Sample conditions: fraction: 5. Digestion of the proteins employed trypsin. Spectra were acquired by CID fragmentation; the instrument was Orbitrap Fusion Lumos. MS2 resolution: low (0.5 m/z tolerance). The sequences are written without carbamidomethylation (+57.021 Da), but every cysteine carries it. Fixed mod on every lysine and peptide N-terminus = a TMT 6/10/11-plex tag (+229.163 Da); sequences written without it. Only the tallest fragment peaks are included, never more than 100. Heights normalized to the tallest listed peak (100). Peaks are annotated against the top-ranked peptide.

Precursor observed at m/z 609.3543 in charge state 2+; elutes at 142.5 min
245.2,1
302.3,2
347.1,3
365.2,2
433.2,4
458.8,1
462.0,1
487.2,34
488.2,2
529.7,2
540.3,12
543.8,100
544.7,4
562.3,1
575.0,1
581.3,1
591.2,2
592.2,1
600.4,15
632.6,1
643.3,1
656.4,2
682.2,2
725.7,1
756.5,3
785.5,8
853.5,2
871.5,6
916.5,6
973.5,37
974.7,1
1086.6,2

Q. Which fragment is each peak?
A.
245.2,y2
302.3,y3
433.2,y4
656.4,b4
785.5,b5
916.5,b6
973.5,b7
1086.6,b8
600.4,parent-H2O++
974.7,b7 isotope

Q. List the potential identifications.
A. IAELEMGLL [0.99]

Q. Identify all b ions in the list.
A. b4, b5, b6, b7 and b8.